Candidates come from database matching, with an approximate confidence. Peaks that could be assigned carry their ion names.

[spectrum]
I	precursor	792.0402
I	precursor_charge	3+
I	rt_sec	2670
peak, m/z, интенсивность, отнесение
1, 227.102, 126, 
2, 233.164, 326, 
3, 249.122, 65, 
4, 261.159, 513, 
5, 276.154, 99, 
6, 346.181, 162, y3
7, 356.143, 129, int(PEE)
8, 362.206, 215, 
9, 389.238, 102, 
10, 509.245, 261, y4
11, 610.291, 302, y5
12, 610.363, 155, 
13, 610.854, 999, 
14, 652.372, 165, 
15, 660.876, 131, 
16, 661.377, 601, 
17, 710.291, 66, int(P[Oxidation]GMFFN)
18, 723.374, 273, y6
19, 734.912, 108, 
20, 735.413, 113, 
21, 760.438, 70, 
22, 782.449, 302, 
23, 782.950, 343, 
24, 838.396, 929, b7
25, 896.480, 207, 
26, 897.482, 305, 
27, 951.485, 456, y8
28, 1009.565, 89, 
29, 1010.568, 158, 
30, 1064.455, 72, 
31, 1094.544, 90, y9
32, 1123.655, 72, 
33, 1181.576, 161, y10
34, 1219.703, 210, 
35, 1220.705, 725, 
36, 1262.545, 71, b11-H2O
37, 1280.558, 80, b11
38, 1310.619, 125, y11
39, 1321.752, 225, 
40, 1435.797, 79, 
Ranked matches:
#1 KP[Oxidation]GMFFNPEESE[Methyl]LDLTYGNR (0.30)
#2 KPGM[Oxidation]FFNPEESE[Methyl]LDLTYGNR (0.10)
#3 another sequence or form (0.60)
Same sequence; the site is what is uncertain.

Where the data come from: Taxonomy: Homo sapiens. Experimental condition: strain: HEK293T; material: immunoprecipitated Flag-tagged G6PD (gel band); extract: anti-Flag immunoprecipitation, in-gel tryptic digest. Protein digestion was performed with trypsin. Which instrument and fragmentation? Q Exactive and HCD.